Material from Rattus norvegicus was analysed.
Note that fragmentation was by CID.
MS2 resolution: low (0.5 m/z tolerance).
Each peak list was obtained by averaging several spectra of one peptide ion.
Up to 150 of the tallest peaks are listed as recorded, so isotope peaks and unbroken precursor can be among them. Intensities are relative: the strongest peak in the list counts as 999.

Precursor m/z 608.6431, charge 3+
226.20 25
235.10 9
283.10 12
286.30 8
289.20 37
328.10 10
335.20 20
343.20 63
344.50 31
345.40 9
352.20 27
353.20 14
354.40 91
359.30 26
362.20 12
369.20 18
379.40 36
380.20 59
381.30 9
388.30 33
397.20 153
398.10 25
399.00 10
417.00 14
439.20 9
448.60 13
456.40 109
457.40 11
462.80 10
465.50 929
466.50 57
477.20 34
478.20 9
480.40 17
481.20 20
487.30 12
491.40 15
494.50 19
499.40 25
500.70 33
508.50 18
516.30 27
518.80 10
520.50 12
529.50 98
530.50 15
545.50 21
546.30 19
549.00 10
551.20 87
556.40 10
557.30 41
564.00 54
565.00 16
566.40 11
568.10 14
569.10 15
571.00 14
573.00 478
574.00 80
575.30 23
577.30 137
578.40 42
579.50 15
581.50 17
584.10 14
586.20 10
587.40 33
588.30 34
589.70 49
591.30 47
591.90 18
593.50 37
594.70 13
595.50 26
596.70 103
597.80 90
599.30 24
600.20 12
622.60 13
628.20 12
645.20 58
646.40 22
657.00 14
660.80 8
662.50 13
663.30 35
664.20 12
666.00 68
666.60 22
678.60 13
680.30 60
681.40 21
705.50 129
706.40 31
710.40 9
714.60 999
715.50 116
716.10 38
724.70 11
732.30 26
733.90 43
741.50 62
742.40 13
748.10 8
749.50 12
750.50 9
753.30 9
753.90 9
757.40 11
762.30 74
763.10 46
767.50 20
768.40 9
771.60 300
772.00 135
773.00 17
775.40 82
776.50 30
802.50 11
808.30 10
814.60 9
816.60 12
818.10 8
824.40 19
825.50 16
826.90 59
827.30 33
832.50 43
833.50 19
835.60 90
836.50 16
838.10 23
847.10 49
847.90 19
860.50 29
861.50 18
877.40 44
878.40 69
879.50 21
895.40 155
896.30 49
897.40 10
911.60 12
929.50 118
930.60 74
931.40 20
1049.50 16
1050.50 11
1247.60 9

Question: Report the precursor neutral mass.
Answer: 1822.907 Da, where the mass equals 3 times (m/z − 1.00728).

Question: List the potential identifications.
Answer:
1) GPQNPSVSGAPGPTPHPAR 0.99

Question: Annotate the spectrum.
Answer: y5++ = 289.20, y3 = 343.20, b4 = 397.20, b4 isotope = 398.10, y9-H2O++ = 456.40, y9++ = 465.50, b5-NH3 = 477.20, b5-NH3 isotope = 478.20, y11++ = 529.50, y12++ = 573.00, y5 = 577.30, y5 isotope = 578.40, b7-NH3 = 663.30, b7-NH3 isotope = 664.20, y14++ = 666.00, b7 = 680.30, b7 isotope = 681.40, y15-H2O++ = 705.50, y15++ = 714.60, b16++ = 741.50, y16++ = 771.60, y7 = 775.40, y7 isotope = 776.50, y8 = 832.50, y8 isotope = 833.50, y17++ = 835.60, b10-H2O = 877.40, b10-NH3 = 878.40, b10-NH3 isotope = 879.50, b10 = 895.40, b10 isotope = 896.30, y9 = 929.50, y9 isotope = 930.60

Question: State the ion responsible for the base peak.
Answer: The peak at m/z 714.60 belongs to y15++, i.e. the last 15 residues (PSVSGAPGPTPHPAR), charge 2+.

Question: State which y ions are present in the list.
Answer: y3, y5, y7, y8, y9, y11, y12, y14, y15, y16 and y17.

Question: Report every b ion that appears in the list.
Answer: b4, b7, b10 and b16.